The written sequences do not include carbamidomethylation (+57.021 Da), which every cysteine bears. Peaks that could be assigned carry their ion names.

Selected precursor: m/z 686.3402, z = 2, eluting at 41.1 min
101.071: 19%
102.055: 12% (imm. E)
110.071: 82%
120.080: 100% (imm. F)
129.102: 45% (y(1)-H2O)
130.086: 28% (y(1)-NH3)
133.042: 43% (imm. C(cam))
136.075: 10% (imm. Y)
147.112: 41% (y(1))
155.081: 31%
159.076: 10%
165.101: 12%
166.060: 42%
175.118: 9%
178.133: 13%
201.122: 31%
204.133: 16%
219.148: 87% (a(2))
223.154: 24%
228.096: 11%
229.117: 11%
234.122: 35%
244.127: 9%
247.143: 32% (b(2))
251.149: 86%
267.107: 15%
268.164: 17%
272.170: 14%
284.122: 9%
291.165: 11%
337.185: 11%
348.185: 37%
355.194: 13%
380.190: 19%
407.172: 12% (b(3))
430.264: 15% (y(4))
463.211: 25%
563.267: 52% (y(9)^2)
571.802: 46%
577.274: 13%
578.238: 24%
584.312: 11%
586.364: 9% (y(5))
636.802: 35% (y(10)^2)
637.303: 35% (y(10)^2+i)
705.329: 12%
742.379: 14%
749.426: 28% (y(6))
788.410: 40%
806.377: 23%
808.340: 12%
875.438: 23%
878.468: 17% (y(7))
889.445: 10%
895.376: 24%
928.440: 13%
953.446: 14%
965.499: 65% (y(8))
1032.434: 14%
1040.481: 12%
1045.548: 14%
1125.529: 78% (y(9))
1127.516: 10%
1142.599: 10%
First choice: VFCSEYRPSVK (confidence 99%)
Calculated monoisotopic mass: 1370.6653 Da
Matched intensity: 44%
Protein: High mobility group protein B2 (hmgb2b, A0A671UKL0)
Position in protein: 106-116
Residues whose order the peaks leave open: P8-V10

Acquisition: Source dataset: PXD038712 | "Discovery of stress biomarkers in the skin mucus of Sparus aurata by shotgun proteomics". Organism: Sparus aurata. Recorded for this sample: material: skin mucus; treatment: repeated net-handling. Digestion of the proteins employed trypsin. What were the spectra measured on? Q Exactive.